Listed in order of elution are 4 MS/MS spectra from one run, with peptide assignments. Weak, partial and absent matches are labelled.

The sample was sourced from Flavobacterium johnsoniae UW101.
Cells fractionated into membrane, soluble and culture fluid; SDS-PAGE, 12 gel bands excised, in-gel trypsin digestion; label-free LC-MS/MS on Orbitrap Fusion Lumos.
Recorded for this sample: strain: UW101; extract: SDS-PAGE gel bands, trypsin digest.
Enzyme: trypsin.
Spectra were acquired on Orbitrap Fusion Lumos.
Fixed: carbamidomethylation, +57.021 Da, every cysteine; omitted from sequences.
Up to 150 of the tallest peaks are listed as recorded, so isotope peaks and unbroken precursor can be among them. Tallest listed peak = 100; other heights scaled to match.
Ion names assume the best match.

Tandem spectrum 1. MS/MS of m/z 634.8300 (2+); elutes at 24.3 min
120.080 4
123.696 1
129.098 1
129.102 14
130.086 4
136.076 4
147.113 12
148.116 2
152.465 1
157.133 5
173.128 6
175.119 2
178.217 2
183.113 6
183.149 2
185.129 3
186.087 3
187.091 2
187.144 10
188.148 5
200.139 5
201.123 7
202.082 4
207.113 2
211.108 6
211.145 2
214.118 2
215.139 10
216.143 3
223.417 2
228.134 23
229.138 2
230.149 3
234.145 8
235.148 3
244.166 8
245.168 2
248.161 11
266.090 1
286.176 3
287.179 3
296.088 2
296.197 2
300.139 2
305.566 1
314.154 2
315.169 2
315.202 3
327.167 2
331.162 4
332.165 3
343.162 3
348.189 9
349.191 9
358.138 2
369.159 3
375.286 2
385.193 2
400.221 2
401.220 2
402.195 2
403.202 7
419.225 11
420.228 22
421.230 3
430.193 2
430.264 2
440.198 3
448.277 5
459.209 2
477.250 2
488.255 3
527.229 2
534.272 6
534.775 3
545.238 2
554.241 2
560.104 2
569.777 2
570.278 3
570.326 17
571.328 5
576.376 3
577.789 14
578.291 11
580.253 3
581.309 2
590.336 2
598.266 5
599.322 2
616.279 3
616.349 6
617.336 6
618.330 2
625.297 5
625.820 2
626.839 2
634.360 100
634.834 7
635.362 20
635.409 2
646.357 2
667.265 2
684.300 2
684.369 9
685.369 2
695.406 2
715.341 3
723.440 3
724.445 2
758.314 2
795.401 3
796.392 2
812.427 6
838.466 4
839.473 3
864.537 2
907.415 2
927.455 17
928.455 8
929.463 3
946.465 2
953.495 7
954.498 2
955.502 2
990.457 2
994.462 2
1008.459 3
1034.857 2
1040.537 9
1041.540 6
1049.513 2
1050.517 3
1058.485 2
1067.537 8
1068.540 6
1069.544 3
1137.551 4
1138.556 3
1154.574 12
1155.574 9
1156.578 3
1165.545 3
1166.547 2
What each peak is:
m/z 147.113: y1 +K
m/z 248.161: y2 +T
m/z 448.277: y4 +SI
m/z 576.376: y5 +K
m/z 723.440: y6 +F
m/z 838.466: y7 +D
m/z 953.495: y8 +D
m/z 477.250: y8++
m/z 1067.537: y9 +N
m/z 534.272: y9++
m/z 1154.574: y10 +S
m/z 577.789: y10++
m/z 201.123: b2 +IS
m/z 315.169: b3 +N
m/z 430.193: b4 +D
m/z 907.415: b8
m/z 129.102: y1-H2O
m/z 130.086: y1-NH3
m/z 230.149: y2-H2O
m/z 430.264: y4-H2O
m/z 1050.517: y9-NH3
m/z 1137.551: y10-NH3
m/z 183.113: b2-H2O
m/z 173.128: a2
m/z 402.195: a4
m/z 625.820: precursor-NH3++
m/z 120.080: immonium F
m/z 148.116: y1 13C
m/z 534.775: y9++ 13C
m/z 578.291: y10++ 13C
m/z 724.445: y6 13C
m/z 839.473: y7 13C
m/z 954.498: y8 13C
m/z 955.502: y8 13C2
m/z 1068.540: y9 13C
m/z 1069.544: y9 13C2
m/z 1138.556: y10-NH3 13C
m/z 1155.574: y10 13C
m/z 1156.578: y10 13C2
Shortlist:
1. ISNDDFKSITK as its M+1 isotope (99%)
Backbone bonds with an ion: 10 of 10
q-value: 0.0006
Measured neutral mass: 1267.645 Da (M+1 peak)
Residues whose order the peaks leave open: none

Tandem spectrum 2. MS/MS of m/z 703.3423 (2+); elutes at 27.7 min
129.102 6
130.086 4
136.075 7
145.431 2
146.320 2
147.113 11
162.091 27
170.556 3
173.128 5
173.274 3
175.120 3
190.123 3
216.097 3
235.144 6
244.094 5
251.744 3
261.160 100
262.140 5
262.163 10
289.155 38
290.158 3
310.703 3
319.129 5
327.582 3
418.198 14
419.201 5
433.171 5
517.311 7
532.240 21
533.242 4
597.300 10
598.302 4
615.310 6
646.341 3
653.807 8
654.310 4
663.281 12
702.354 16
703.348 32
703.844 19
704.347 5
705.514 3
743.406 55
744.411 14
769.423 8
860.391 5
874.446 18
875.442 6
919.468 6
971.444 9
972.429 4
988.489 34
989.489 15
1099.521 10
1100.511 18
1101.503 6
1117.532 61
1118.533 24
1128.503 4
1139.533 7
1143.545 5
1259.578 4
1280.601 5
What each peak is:
m/z 147.113: y1 +K
m/z 262.140: y2 +D
m/z 517.311: y4 +RV
m/z 743.406: y6 +PE
m/z 874.446: y7 +M
m/z 988.489: y8 +N
m/z 1117.532: y9 +E
m/z 1280.601: y10 +Y
m/z 289.155: b2 +[Delta:H(2)C(2)]-VY
m/z 418.198: b3 +E
m/z 532.240: b4 +N
m/z 663.281: b5 +M
m/z 1259.578: b10
m/z 129.102: y1-H2O
m/z 130.086: y1-NH3
m/z 1099.521: y9-H2O
m/z 1100.511: y9-NH3
m/z 261.160: a2
m/z 703.348: precursor++
m/z 216.097: int. EN-CO
m/z 244.094: int. EN
m/z 597.300: int. PERVD
m/z 136.075: immonium Y
m/z 262.163: a2 13C
m/z 290.158: b2 13C
m/z 419.201: b3 13C
m/z 533.242: b4 13C
m/z 598.302: int. PERVD 13C
m/z 703.844: precursor++ 13C
m/z 704.347: precursor++ 13C2
m/z 744.411: y6 13C
m/z 875.442: y7 13C
m/z 989.489: y8 13C
m/z 1118.533: y9 13C
Shortlist:
1. [Delta:H(2)C(2)]-VYENMPERVDK (55%)
2. other (45%)
Measured neutral mass: 1404.670 Da

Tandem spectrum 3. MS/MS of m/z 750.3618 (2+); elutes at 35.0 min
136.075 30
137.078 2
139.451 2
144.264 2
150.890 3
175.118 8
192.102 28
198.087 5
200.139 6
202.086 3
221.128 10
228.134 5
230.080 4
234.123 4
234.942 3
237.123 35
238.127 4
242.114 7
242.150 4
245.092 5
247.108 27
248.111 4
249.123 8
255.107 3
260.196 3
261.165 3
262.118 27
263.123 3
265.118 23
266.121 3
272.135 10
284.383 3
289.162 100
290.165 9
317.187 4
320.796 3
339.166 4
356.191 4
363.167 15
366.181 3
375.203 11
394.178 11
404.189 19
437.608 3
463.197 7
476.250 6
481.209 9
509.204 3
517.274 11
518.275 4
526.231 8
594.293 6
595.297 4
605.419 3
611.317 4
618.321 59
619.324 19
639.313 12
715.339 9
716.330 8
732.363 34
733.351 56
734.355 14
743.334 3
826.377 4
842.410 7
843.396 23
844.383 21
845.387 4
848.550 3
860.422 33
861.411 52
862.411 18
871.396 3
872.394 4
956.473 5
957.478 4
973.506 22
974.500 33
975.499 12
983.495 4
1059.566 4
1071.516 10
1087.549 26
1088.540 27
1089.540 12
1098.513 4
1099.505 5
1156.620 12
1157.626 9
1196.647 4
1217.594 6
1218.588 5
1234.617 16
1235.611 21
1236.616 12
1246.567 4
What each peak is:
m/z 175.118: y1 +R
m/z 289.162: y2 +N
m/z 404.189: y3 +D
m/z 517.274: y4 +I
m/z 618.321: y5 +T
m/z 733.351: y6 +N[Deamidated]
m/z 861.411: y7 +Q
m/z 974.500: y8 +L
m/z 1088.540: y9 +N
m/z 1235.611: y10 +F
m/z 265.118: b2 +YT
m/z 526.231: b4 +FN
m/z 639.313: b5 +L
m/z 272.135: y2-NH3
m/z 715.339: y6-H2O
m/z 716.330: y6-NH3
m/z 843.396: y7-H2O
m/z 844.383: y7-NH3
m/z 956.473: y8-H2O
m/z 1071.516: y9-NH3
m/z 1217.594: y10-H2O
m/z 247.108: b2-H2O
m/z 394.178: b3-H2O
m/z 509.204: b4-NH3
m/z 237.123: a2
m/z 611.317: a5
m/z 200.139: int. NL-CO
m/z 221.128: int. TF-CO
m/z 228.134: int. NL
m/z 234.123: int. FN-CO
m/z 242.150: int. LQ
m/z 249.123: int. TF
m/z 262.118: int. FN
m/z 356.191: int. NLQ
m/z 363.167: int. TFN
m/z 375.203: int. FNL
m/z 476.250: int. TFNL
m/z 136.075: immonium Y
m/z 137.078: immonium Y 13C
m/z 238.127: a2 13C
m/z 248.111: b2-H2O 13C
m/z 263.123: int. FN 13C
m/z 266.121: b2 13C
m/z 290.165: y2 13C
m/z 518.275: y4 13C
m/z 619.324: y5 13C
m/z 734.355: y6 13C
m/z 845.387: y7-NH3 13C
m/z 862.411: y7 13C
m/z 957.478: y8-H2O 13C
m/z 975.499: y8 13C
m/z 1089.540: y9 13C
m/z 1218.588: y10-H2O 13C
m/z 1236.616: y10 13C
Shortlist:
1. YTFNLQN[Deamidated]TIDNR (85%)
2. YTFNLQNTIDNR as its M+1 isotope (5%)
The 1 Da shift has two readings: isotope or deamidation.
Backbone bonds with an ion: 10 of 11
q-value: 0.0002
Measured neutral mass: 1498.709 Da
Residues whose order the peaks leave open: Y1-T2

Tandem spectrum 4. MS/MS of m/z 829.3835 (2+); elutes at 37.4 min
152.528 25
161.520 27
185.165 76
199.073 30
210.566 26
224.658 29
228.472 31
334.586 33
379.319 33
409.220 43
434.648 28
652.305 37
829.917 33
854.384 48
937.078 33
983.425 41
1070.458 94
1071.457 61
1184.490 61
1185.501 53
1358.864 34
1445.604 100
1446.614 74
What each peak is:
m/z 409.220: y3 +FSR
m/z 652.305: y5 +QD
m/z 854.384: y6 +W[Oxidation]
m/z 983.425: y7 +E
m/z 1070.458: y8 +S
m/z 1184.490: y9 +N
m/z 1445.604: y12 +GGF
m/z 185.165: a2
m/z 1071.457: y8 13C
m/z 1185.501: y9 13C
m/z 1446.614: y12 13C
Shortlist:
1. VLGGFNSEW[Oxidation]QDFSR (90%)
Backbone bonds with an ion: 7 of 13
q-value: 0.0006
Measured neutral mass: 1656.752 Da
Residues whose order the peaks leave open: V1-L2, G3-F5, Q10-D11, F12-R14